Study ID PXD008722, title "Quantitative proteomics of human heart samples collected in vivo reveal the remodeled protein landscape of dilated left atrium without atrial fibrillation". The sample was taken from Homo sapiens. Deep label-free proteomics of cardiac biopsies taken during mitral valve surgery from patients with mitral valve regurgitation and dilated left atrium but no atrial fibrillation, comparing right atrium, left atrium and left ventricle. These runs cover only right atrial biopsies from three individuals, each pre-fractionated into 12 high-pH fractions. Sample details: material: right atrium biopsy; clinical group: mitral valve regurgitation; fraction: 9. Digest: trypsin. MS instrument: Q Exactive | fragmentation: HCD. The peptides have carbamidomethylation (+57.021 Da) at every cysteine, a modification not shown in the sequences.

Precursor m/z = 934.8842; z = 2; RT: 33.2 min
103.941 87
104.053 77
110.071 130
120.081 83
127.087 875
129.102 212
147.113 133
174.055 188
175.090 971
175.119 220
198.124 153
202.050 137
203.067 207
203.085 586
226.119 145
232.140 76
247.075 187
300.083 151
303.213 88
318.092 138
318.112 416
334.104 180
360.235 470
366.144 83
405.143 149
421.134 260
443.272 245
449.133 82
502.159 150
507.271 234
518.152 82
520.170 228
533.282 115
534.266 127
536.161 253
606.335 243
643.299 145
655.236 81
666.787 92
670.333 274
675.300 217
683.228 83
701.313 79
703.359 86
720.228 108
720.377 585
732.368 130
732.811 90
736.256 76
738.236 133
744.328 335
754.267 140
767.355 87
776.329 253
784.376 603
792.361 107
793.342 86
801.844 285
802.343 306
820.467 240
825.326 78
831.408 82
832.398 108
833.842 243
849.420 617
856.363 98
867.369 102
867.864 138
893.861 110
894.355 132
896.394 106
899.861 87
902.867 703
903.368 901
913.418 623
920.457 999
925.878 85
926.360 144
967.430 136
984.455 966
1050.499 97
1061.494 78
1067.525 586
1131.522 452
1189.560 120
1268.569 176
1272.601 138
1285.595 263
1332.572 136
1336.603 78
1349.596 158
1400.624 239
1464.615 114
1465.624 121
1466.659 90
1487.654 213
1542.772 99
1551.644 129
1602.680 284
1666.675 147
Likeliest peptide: AMDSDW[+31.9898]FAENYM[+15.9949]GRK
How sure: 90%
Modified residues: dioxidation on W6 and oxidation on M12; Elemental formula: C79H113N21O28S2; Calculated mass: 1867.7505 Da; Bonds covered: 13 of 14; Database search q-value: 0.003; Species: Homo sapiens; Order not fixed by the main ion series: A1-M2
Peaks accounted for: y1 147.113, y2 303.213, y3 360.235, y4 507.271, y5 670.333, y6 784.376, y7 913.418, y8 984.455, y9 1131.522, y10 1349.596, y10(2+) 675.300, y11 1464.615, y11(2+) 732.811, y12 1551.644, y12(2+) 776.329, y13 1666.675, y13(2+) 833.842, b2 203.085, b3 318.112, b4 405.143, b5 520.170, b6 738.236, y1-H2O 129.102, y4-CH4SO 443.272, y5-CH4SO 606.335, y6-CH4SO 720.377, y6-NH3 767.355, y7-CH4SO 849.420, y7-NH3 896.394, y8-CH4SO 920.457, y8-NH3 967.430, y9-CH4SO 1067.525, y10-CH4SO 1285.595, y10-NH3 1332.572, y10-CH4SO(2+) 643.299, y10-NH3(2+) 666.787, y11-CH4SO 1400.624, y12-CH4SO 1487.654, y12-CH4SO(2+) 744.328, y13-CH4SO 1602.680, y13-CH4SO(2+) 801.844, y13-NH3(2+) 825.326, b5-H2O 502.159, b6-H2O 720.228, a2 175.090, parent-H2O(2+) 925.878, parent-NH3(2+) 926.360, int. DSD-H2O 300.083, int. DSD 318.092, int. MDS 334.104, int. SDW[+31.9898] 421.134, int. MDSD 449.133, int. DSDW[+31.9898] 536.161, imm. M 104.053, imm. F 120.081, y13-CH4SO(2+)+i 802.343, y11+i 1465.624